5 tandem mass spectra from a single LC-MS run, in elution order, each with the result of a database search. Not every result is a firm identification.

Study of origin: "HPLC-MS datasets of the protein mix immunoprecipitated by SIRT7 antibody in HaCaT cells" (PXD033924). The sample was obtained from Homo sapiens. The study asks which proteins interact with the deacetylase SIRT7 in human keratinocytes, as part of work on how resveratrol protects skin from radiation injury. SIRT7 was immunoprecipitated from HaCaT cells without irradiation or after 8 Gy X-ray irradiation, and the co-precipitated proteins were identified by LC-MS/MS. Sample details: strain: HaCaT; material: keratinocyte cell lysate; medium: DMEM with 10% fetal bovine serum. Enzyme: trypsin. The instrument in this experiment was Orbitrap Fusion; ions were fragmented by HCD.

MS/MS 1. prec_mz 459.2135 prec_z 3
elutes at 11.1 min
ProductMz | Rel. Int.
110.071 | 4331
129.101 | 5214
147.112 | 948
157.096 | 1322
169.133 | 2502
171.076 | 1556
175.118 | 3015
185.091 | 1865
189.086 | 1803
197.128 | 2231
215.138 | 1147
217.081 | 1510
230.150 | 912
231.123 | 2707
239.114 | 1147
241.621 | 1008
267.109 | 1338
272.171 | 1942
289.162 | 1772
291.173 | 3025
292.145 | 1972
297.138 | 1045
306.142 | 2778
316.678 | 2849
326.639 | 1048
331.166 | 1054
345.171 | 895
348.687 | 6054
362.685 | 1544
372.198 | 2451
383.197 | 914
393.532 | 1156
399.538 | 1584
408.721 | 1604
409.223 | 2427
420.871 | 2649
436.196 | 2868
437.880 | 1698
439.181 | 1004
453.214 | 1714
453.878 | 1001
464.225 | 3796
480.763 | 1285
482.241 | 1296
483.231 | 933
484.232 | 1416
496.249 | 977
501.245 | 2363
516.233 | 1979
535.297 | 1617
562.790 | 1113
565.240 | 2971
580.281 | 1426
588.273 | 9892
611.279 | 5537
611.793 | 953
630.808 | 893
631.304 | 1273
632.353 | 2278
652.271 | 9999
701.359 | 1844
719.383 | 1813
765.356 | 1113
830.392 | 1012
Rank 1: N[+0.9840]TKHEISEM[+15.9949]NR
Reliability: very high, 99%
Molecular formula: C54H90N18O22S
Error: -0.8 ppm
Backbone bonds with an ion: 10 of 10
Neutral mass: 1374.619 Da
Assigned peaks: 652.271 (y5), 588.273 (y5-CH4SO), 611.279 (b5), 110.071 (immonium H), 464.225 (b4-H2O), 175.118 (y1), 565.240 (y4), 436.196 (y3), 306.142 (b5++), 420.871 (y10+++), 372.198 (y3-CH4SO), 501.245 (y4-CH4SO), 516.233 (y8++), 701.359 (y6-CH4SO), 189.086 (a2), 289.162 (y2), 453.214 (precursor-H2O+++), 437.880 (precursor-CH4SO+++), 362.685 (b6++), 217.081 (b2), 580.281 (y9++), 484.232 (y8-CH4SO++), 482.241 (b4), 631.304 (y10++ 13C), 765.356 (y6), 326.639 (y5++), 297.138 (b5-H2O++), 241.621 (b4++), 496.249 (TKHE internal), 630.808 (y10++)

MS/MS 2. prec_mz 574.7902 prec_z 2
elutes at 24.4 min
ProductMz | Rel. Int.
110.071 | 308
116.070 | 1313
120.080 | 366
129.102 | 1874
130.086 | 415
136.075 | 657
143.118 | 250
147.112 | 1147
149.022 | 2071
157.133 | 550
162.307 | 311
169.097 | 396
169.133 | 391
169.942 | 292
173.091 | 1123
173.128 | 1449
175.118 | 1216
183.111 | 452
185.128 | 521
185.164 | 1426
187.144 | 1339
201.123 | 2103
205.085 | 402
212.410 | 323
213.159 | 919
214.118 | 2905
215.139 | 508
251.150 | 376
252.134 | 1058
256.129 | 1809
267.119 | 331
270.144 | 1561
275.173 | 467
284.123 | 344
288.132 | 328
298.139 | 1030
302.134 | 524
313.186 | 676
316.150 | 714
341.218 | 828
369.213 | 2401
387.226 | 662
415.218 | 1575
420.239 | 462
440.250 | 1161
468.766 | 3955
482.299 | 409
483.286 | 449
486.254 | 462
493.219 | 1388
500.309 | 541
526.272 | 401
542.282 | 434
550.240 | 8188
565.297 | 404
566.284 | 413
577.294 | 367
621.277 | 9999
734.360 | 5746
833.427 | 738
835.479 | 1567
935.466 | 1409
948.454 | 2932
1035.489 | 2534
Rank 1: ISS[+27.9949]VLAGGSC[+71.0371]R
Reliability: low, 40%
Alternatives: another sequence or form [low, 60%]
Neutral mass: 1147.566 Da
Assigned peaks: 621.277 (y6), 550.240 (y5), 734.360 (y7), 948.454 (y9), 1035.489 (y10), 201.123 (b2), 415.218 (b4), 173.128 (a2), 185.164 (VL-CO internal), 493.219 (y4), 175.118 (y1), 298.139 (b3-H2O), 213.159 (VL internal), 341.218 (VLAG internal), 833.427 (y8), 316.150 (b3), 387.226 (a4), 157.133 (LA-CO internal), 302.134 (y6-H2O++), 185.128 (LA internal), 183.111 (b2-H2O)

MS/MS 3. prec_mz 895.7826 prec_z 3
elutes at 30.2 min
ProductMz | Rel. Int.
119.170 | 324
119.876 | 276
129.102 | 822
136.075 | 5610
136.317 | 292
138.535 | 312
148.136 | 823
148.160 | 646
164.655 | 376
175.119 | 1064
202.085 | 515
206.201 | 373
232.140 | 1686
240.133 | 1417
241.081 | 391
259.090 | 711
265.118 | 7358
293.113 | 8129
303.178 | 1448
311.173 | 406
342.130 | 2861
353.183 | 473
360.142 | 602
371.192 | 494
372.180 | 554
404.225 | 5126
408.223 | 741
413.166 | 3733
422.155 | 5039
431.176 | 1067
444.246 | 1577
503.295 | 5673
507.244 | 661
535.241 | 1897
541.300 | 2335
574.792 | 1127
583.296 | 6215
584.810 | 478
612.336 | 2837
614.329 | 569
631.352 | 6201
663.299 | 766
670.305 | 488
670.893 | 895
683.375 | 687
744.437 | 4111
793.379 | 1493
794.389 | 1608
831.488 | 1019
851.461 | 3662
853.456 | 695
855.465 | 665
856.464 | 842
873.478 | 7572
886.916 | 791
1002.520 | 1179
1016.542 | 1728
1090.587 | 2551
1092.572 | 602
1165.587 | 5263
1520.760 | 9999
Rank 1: unknown
Neutral mass: 2684.326 Da

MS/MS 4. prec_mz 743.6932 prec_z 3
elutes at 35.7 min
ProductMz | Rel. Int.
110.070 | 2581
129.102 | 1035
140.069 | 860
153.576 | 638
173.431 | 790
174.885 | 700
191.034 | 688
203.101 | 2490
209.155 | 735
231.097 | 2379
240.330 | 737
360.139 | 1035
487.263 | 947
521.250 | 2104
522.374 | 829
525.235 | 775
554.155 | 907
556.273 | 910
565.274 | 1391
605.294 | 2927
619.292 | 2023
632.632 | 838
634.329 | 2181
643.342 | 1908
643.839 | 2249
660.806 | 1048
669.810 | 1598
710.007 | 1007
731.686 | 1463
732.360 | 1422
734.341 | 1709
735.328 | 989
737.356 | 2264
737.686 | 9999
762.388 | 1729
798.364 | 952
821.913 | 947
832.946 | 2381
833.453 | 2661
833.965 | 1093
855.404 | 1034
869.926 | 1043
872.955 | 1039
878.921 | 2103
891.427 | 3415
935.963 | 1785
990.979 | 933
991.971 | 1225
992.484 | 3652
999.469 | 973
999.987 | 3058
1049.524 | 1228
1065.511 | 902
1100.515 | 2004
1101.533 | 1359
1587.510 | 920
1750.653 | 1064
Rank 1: TEELN[+0.9840]REVAGHTEQLQMSR
Reliability: high, 85%
Alternatives: another sequence or form [very low, 15%]
Molecular formula: C90H149N29O35S
Error: +3.9 ppm
Backbone bonds with an ion: 10 of 18
Neutral mass: 2228.058 Da
Assigned peaks: 737.686 (precursor-H2O+++), 992.484 (y8), 891.427 (y7), 999.987 (y17++), 110.070 (immonium H), 203.101 (a2), 231.097 (b2), 634.329 (y5), 521.250 (y4), 878.921 (y15++), 619.292 (b11++), 1100.515 (b10), 762.388 (y6), 734.341 (b13++), 669.810 (b12++), 565.274 (y9++), 660.806 (b12-H2O++), 869.926 (y15-H2O++), 360.139 (b3), 710.007 (y18+++), 798.364 (b14++), 990.979 (y17-H2O++), 556.273 (y9-H2O++)

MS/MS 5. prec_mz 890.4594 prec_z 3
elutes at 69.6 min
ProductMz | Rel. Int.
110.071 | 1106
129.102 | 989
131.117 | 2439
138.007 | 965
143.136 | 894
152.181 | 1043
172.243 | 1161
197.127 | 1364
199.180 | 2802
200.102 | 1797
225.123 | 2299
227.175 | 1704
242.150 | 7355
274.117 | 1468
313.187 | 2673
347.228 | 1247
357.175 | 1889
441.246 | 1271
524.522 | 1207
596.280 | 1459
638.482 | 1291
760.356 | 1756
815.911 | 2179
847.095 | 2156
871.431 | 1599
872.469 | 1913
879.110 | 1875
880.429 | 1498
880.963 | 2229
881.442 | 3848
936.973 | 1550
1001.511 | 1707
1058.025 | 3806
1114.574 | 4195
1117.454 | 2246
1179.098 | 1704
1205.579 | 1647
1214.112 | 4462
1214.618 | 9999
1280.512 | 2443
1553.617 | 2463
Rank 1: LQAQLNELQAQLSQKEQAAEHYK picked at isotope +1
Reliability: low, 55%
Alternatives: another sequence or form [low, 45%]
Neutral mass: 2668.356 Da (M+1 peak)
Assigned peaks: 1214.618 (y21++ 13C), 242.150 (b2), 1214.112 (y21++), 1114.574 (y19++), 1058.025 (y18++), 313.187 (b3), 225.123 (b2-NH3), 815.911 (y14++), 357.175 (LNE internal), 871.431 (y15-NH3++), 441.246 (b4), 110.071 (immonium H), 129.102 (y1-H2O)